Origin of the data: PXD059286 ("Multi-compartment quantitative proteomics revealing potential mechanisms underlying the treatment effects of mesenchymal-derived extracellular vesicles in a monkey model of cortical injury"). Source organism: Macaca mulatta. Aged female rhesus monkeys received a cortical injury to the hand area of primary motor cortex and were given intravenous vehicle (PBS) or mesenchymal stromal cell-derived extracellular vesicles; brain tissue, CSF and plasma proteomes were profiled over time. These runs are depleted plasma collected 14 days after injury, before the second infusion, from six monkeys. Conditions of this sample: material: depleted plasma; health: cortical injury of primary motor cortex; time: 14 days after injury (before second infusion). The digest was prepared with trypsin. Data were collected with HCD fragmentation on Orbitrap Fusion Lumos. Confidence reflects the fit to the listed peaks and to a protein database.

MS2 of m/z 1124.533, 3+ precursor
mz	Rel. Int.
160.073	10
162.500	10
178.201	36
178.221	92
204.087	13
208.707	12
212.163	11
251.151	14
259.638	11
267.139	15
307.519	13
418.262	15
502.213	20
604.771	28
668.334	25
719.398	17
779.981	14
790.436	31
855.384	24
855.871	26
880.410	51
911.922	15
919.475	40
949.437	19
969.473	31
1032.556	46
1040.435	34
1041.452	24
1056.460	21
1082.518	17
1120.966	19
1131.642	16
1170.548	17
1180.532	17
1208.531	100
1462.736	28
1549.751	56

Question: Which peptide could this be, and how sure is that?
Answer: IHRTC(cam)PDC(cam)PAPTSTDLSSDEVLEAATESLAK, 99%

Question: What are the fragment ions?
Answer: b2+ 251.151; y4+ 418.262; int. PTSTD 502.213; b10++ 604.771; b5+ 668.334; y7+ 719.398; y8+ 790.436; b15++ 855.384; b7+ 880.410; b16++ 911.922; y9+ 919.475; y10+ 1032.556; b8+ 1040.435; b19++ 1056.460; y21++ 1082.518; b20++ 1120.966; y11+ 1131.642; a10+ 1180.532; b10+ 1208.531; y14+ 1462.736; y15+ 1549.751

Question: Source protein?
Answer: Fetuin B (FETUB, F6ZZW1), residues 147 to 177; number of other genes with the same peptide: 1.